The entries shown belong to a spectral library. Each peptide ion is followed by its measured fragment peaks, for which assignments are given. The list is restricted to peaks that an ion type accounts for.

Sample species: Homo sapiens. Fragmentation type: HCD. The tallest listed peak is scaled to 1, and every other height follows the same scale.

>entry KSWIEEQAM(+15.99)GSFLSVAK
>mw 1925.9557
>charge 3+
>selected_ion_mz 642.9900
Peak m/z	Abund	annotation
120.081	0.77	imm. F
129.103	1.00	y1-H2O
130.086	0.46	y1-NH3
147.113	0.40	y1
200.140	0.19	y2-H2O
218.150	0.34	y2
404.250	0.36	y4
515.297	0.09	b4
517.337	0.15	y5
664.400	0.24	y6
808.458	0.50	y8
955.500	0.11	y9
Match confidence: 0.99

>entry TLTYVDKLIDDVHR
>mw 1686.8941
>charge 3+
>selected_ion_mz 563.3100
Peak m/z	Abund	annotation
110.072	0.12	imm. H
136.075	0.06	imm. Y
175.119	0.13	y1
187.144	1.00	a2
215.138	0.23	b2
237.124	0.23	int(TY-CO)
244.129	0.06	int(DK)
265.118	0.16	int(TY)
411.245	0.15	y3
498.286	0.06	y8++
526.269	0.22	y4
555.795	0.06	y9++
605.335	0.07	y10++
641.300	0.26	y5
686.863	0.13	y11++
737.386	0.42	y12++
754.386	0.44	y6
867.465	0.27	y7
995.561	0.06	y8
1110.588	0.14	y9
1209.653	0.05	y10
Match confidence: 0.90

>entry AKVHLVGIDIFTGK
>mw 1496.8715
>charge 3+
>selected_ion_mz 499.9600
Peak m/z	Abund	annotation
110.072	0.19	imm. H
120.081	0.49	imm. F
129.102	0.20	y1-H2O
147.113	0.10	y1
186.124	0.08	y2-H2O
201.123	0.41	int(ID-CO)
204.134	0.45	y2
209.140	0.09	int(VH-CO)
226.629	0.09	y4++
229.118	0.10	int(ID)
237.135	0.95	int(VH)
251.150	0.14	int(HL)
286.140	0.13	int(GID)
305.182	0.62	y3
350.219	0.69	int(VHL)
407.240	0.10	int(HLVG)
434.240	0.16	y4-H2O
449.287	0.21	int(VHLV)
452.250	1.00	y4
478.313	0.10	int(KVHL)
565.334	0.29	y5
600.343	0.09	y11++
680.362	0.49	y6
850.467	0.11	y8
949.537	0.13	y9
1062.619	0.19	y10
Match confidence: 0.90

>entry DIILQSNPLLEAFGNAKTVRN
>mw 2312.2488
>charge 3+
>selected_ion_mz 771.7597
Peak m/z	Abund	annotation
120.081	0.25	imm. F
183.149	0.09	int(PL-CO)
199.181	0.13	int(II-CO)
201.123	1.00	a2
211.144	0.09	int(PL)
227.175	0.10	int(II)
229.118	0.87	b2
242.149	0.13	int(LQ)
324.229	0.07	int(PLL)
342.202	0.64	b3
453.270	0.09	int(PLLE)
455.285	0.11	b4
688.409	0.11	y6
765.422	0.26	y14++
802.458	0.14	y7
859.472	0.39	y8
920.979	0.11	y17-H2O++
929.985	0.09	y17++
986.525	0.10	y18++
1006.540	0.40	y9
1077.582	0.44	y10
1206.622	0.52	y11
1319.705	0.30	y12
1529.852	0.19	y14
Match confidence: 0.99